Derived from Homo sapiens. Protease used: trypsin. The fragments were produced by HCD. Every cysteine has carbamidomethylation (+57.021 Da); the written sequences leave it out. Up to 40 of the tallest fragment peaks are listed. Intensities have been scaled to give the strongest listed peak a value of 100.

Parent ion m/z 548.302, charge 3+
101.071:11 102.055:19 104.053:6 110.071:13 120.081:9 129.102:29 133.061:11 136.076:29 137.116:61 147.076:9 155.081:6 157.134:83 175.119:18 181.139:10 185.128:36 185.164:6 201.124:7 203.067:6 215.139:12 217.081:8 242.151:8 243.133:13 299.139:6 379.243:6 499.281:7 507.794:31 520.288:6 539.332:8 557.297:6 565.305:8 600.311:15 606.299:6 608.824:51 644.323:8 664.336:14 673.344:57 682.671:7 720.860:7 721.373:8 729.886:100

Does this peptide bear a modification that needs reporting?
Modifications to report: none.

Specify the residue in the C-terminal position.
R = arginine.

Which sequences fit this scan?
{"AIIESDQEQGRKLR": "firm"}

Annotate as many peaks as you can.
Q immonium 101.071; E immonium 102.055; a_2 157.134; y_1 175.119; b_2 185.128; internal SD 203.067; internal IE-CO 215.139; internal ES 217.081; internal IE 243.133; y_6^2 379.243; y_8-NH3^2 499.281; y_8^2 507.794; y_9^2 565.305; y_10-NH3^2 600.311; y_10^2 608.824; y_11-H2O^2 664.336; y_11^2 673.344; y_12-NH3^2 721.373; y_12^2 729.886

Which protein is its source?
Secernin-1 (SCRN1, Q12765), residues 356 to 369.

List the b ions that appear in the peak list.
b2.